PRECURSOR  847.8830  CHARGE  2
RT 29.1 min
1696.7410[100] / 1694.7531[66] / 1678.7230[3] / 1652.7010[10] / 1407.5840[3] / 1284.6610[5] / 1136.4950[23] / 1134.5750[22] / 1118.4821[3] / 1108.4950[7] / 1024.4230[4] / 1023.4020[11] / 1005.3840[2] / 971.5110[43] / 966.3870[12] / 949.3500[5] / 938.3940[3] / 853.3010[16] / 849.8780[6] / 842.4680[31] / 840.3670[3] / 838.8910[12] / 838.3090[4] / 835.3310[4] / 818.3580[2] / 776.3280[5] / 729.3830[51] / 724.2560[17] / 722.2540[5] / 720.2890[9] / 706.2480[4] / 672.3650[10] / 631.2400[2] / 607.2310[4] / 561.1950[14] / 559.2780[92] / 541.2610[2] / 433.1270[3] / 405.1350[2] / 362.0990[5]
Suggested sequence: MDDAQYELGIPSAER - secure, 99%
PTMs: none
Elemental formula: C71H111N19O27S
Calculated monoisotopic mass: 1693.7618 Da
Precursor mass error: -6.1 ppm
Share of listed intensity explained: 70%
Backbone bonds with an ion: 7 of 14
Species: Periconia digitata
Order not fixed by the main ion series: M1-D3, A4-Q5, P11-R15
Matched peaks:
559.2780,y5
672.3650,y6
729.3830,y7
842.4680,y8
971.5110,y9
1134.5750,y10
362.0990,b3
561.1950,b5
724.2560,b6
853.3010,b7
966.3870,b8
1023.4020,b9
1136.4950,b10
706.2480,b6-H2O
949.3500,b8-NH3
1005.3840,b9-H2O
1118.4821,b10-H2O
938.3940,a8
1108.4950,a10
1694.7531,precursor

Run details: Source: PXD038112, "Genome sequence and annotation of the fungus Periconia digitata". This sample is of Periconia digitata origin. Sample conditions: strain: Y3 (CNCM I-4278); material: mycelium. Peptides were generated by digestion with trypsin. The experiment used timsTOF Pro as its mass spectrometer.